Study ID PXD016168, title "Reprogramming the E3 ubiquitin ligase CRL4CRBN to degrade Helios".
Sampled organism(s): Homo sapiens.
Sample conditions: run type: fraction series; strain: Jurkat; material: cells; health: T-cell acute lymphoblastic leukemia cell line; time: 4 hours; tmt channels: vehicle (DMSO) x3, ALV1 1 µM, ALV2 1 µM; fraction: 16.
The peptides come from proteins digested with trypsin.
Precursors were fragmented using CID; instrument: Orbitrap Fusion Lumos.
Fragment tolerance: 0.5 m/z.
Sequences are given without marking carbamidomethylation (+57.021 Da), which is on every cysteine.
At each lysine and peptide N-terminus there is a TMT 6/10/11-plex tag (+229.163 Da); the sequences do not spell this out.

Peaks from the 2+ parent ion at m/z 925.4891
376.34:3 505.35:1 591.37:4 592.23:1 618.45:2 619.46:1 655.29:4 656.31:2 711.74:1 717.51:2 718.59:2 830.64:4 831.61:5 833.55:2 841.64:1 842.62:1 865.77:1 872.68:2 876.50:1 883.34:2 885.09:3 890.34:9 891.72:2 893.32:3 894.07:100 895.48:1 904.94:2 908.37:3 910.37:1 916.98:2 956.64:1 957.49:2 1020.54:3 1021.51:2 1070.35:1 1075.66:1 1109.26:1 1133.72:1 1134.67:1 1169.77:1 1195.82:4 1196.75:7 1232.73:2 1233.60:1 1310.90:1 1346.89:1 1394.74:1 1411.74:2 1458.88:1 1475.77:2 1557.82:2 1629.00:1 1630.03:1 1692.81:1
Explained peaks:
m/z 376.34: y(1) +K
m/z 505.35: y(2) +E
m/z 618.45: y(3) +L
m/z 717.51: y(4) +V
m/z 830.64: y(5) +I
m/z 1195.82: y(8) +SYD
m/z 655.29: b(3) +YM[Oxidation]D
m/z 1020.54: b(6) +SYD
m/z 619.46: y(3) iso1
m/z 656.31: b(3) iso1
m/z 1021.51: b(6) iso1
Best hit: YM[Oxidation]DSYDIVLEK (90%)
Modified residues: oxidation on M2
Theoretical neutral mass: 1848.9585 Da
Intensity explained: 13%
Backbone bonds with an ion: 6 of 10
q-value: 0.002
Organism: Homo sapiens
Neutral mass: 1848.964 Da